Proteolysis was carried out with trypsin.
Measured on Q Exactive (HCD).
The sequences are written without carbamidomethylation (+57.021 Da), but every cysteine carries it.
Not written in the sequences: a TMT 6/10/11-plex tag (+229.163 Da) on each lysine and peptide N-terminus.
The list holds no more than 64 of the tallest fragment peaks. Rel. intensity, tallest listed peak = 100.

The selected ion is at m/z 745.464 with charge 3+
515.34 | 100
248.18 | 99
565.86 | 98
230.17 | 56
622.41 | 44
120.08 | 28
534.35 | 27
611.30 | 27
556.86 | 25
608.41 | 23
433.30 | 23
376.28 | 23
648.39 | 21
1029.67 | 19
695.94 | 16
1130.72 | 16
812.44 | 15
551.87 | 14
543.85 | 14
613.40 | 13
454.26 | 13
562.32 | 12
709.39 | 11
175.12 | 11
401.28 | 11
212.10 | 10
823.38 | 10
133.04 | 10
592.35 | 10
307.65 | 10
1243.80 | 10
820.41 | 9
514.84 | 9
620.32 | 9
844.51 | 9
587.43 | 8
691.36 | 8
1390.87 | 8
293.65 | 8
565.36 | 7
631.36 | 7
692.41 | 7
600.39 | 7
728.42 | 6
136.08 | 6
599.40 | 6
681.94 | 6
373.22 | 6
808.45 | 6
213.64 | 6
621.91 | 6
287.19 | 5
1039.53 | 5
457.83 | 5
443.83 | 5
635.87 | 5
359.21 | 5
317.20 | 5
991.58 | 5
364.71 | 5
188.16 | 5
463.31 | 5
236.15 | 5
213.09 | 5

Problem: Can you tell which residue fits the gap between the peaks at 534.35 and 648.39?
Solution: Taking the difference yields 114.04, in agreement with asparagine (N), residue mass 114.04.

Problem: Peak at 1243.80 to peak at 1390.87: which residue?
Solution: The two peaks differ by 147.07; this matches phenylalanine (F), residue mass 147.07.

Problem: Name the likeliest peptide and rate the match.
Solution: KLTLDTIFVPNTGK 99%

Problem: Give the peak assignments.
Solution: 120.08 = F immonium; 212.10 = int PN; 230.17 = cleaved tag; 364.71 = y5-NH3^2+; 373.22 = y5^2+; 376.28 = y1; 401.28 = b3^2+; 433.30 = y2; 457.83 = b4^2+; 515.34 = b5^2+; 534.35 = y3; 556.86 = b6-H2O^2+; 565.86 = b6^2+; 587.43 = b1; 613.40 = b7-H2O^2+; 622.41 = b7^2+; 631.36 = y4-NH3; 648.39 = y4; 695.94 = b8^2+; 728.42 = y5-NH3; 844.51 = y6; 991.58 = y7; 1029.67 = b5; 1130.72 = b6; 1243.80 = b7; 1390.87 = b8

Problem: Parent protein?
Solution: Non-selective voltage-gated ion channel VDAC3 (VDAC3, Q9Y277), residues 96 to 109.

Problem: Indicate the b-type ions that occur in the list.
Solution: b1, b3, b4, b5, b6, b7 and b8.